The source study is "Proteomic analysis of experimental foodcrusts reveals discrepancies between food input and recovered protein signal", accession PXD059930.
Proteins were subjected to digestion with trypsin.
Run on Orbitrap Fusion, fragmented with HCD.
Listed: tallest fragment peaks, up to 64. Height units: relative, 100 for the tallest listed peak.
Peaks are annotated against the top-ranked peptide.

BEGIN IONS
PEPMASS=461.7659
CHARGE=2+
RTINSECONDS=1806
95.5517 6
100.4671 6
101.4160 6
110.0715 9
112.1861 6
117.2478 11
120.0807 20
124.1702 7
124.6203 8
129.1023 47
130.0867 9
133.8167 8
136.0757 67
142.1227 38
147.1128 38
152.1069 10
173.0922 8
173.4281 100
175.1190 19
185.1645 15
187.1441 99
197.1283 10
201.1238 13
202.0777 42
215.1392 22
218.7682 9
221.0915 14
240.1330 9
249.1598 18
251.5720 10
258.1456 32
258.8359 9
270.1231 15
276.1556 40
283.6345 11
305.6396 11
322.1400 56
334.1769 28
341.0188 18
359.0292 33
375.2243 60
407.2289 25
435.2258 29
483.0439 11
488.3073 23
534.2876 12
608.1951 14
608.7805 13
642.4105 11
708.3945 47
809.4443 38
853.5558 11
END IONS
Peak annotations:
- 147.1128: y_1
- 276.1556: y_2
- 375.2243: y_3
- 488.3073: y_4
- 708.3945: y_6
- 809.4443: y_7
- 215.1392: b_2
- 435.2258: b_4
- 129.1023: y_1-H2O
- 130.0867: y_1-NH3
- 258.1456: y_2-H2O
- 197.1283: b_2-H2O
- 187.1441: a_2
- 407.2289: a_4
- 221.0915: int(GY)
- 322.1400: int(TGY)
- 334.1769: int(GYL)
- 136.0757: immonium Y
Assignment: LTGYLVEK
Match probability: 0.99
PTMs: none; Bonds covered: 6 of 7; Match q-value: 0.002; Neutral mass: 921.517 Da; Stretches of unproven order: G3-Y4